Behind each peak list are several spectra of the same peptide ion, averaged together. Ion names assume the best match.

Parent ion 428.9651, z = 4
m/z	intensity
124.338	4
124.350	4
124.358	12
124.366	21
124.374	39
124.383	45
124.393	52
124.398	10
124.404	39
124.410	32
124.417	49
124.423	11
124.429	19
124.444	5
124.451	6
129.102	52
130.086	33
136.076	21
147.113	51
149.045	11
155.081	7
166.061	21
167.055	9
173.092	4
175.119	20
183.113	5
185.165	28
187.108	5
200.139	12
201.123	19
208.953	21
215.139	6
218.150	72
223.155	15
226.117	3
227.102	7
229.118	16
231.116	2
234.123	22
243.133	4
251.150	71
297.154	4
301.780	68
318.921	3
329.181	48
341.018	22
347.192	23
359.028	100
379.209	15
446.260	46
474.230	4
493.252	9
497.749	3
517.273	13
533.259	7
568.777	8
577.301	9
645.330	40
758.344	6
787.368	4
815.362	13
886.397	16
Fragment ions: 129.102 y1-H2O, 130.086 y1-NH3, 147.113 y1, 200.139 y2-H2O, 201.123 y2-NH3, 218.150 y2, 223.155 a2, 251.150 b2, 329.181 y3-H2O, 347.192 y3, 379.209 b3, 446.260 y4, 493.252 b4, 533.259 b9++, 568.777 b10++, 577.301 y5
Matches: {"LHQNASREEAMVEAK": "99%"}
PTMs: none
Elemental formula: C70H117N23O25S
Calculated monoisotopic mass: 1711.8312 Da
Intensity explained: 36%
From protein: Glutathione import ATP-binding protein GsiA (gsiA, P75796)
Position in protein: 133-147
Residues the ladder does not order: L1-H2, A5-E9

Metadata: Species of origin: Escherichia coli. Precursors were fragmented using HCD.